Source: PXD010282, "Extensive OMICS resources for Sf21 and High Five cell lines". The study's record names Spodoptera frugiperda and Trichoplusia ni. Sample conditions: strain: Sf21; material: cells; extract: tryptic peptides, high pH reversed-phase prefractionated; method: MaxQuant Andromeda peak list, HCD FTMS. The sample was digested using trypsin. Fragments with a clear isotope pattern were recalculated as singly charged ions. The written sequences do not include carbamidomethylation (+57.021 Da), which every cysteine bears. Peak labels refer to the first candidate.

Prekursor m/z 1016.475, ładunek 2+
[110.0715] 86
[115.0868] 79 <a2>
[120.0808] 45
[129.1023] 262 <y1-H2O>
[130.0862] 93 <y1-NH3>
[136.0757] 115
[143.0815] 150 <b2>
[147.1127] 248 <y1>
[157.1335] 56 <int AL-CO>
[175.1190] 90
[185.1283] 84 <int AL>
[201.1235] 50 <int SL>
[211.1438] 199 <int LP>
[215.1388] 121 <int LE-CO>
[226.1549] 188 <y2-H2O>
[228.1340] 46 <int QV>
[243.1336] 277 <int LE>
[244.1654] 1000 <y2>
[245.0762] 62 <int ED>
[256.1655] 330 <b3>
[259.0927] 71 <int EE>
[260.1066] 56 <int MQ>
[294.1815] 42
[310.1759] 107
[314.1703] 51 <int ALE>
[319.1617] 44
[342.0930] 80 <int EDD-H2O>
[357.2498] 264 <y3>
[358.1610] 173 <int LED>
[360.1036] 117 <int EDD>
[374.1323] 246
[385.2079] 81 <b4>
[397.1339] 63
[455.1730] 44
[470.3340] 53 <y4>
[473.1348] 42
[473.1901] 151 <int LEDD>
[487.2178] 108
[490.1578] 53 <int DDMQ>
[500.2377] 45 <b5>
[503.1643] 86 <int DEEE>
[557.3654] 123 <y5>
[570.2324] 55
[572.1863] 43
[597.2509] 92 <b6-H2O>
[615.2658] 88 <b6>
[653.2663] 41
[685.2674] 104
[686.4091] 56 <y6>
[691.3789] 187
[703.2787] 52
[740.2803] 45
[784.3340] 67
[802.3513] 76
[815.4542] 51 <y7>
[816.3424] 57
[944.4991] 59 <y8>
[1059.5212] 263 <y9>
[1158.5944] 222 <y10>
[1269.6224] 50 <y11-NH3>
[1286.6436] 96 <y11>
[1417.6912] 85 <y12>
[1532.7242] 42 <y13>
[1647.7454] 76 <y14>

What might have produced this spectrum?
AALEDDMQVDEEESLLPK
Estimated confidence: 99%

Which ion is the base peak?
m/z: 244.1654 | Ion: y2 | Description: the last 2 residues (PK), charge 1+

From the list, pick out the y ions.
y1, y2, y3, y4, y5, y6, y7, y8, y9, y10, y11, y12, y13 and y14.

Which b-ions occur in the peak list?
b2, b3, b4, b5 and b6.